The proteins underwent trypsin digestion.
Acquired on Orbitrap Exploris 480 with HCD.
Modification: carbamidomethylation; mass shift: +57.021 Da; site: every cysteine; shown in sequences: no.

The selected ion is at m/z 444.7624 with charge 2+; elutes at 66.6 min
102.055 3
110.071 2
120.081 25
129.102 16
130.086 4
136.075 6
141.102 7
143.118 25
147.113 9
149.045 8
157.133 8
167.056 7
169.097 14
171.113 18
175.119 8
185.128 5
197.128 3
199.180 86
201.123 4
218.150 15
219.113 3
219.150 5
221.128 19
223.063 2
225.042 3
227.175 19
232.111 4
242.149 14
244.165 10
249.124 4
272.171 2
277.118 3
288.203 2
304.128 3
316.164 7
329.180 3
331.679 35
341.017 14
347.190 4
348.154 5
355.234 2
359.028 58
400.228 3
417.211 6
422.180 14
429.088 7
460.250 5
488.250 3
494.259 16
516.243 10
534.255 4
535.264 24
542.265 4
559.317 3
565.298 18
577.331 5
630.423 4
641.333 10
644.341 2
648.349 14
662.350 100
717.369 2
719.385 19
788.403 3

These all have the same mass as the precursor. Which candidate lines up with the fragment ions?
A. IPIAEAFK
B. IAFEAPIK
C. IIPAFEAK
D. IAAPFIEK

C

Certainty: almost certain
What each peak is:
- 102.055: imm(E)
- 120.081: imm(F)
- 129.102: y1-H2O+
- 130.086: y1-NH3+
- 141.102: int PA-CO
- 147.113: y1+
- 169.097: int PA
- 199.180: a2+
- 201.123: y2-NH3+
- 218.150: y2+
- 219.113: int AF
- 227.175: b2+
- 249.124: int FE-CO
- 277.118: int FE
- 316.164: int PAF
- 329.180: y3-H2O+
- 331.679: y6++
- 347.190: y3+
- 348.154: int AFE
- 494.259: y4+
- 516.243: int PAFEA
- 565.298: y5+
- 644.341: y6-H2O+
- 662.350: y6+